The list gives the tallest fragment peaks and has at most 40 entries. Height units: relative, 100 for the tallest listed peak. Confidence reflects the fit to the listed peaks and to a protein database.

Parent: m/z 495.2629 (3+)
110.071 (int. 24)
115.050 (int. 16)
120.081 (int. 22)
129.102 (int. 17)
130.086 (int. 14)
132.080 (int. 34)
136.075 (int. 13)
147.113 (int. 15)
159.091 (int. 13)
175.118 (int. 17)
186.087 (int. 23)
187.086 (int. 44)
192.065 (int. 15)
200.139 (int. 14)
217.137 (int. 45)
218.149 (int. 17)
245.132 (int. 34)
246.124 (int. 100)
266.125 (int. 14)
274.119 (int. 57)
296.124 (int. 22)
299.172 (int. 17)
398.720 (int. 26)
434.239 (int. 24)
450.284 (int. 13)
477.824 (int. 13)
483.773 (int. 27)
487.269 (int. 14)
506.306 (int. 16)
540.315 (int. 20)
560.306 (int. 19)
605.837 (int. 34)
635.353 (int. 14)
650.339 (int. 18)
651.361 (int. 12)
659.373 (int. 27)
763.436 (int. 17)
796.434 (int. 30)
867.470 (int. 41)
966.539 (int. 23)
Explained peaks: 147.113 (y1 +K), 218.149 (y2 +A), 560.306 (y5 +DQV), 659.373 (y6 +V), 796.434 (y7 +H), 398.720 (y7^2), 867.470 (y8 +A), 434.239 (y8^2), 966.539 (y9 +V), 483.773 (y9^2), 540.315 (y10^2 +L), 605.837 (y11^2 +M), 274.119 (b2 +SW), 129.102 (y1-H2O), 130.086 (y1-NH3), 200.139 (y2-H2O), 246.124 (a2), 217.137 (int ML-CO), 245.132 (int ML), 299.172 (int QVA), 110.071 (imm H), 159.091 (imm W)
Proposed peptide: SWMLVAHVDQVAK
Confidence: 0.99
Formula: C67H106N18O18S; Backbone bonds with an ion: 9 of 12; Source protein: Possible dioxygenase (Rv3161c, O53311); Position in protein: 52-64; Neutral mass: 1482.767 Da; Stretches of unproven order: S1-W2, D9-V11

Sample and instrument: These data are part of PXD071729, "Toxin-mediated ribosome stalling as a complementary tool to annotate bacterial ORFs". The sample originates from Mycobacterium tuberculosis H37Rv. Protease for the digest: trypsin. Spectra were acquired on Orbitrap Eclipse.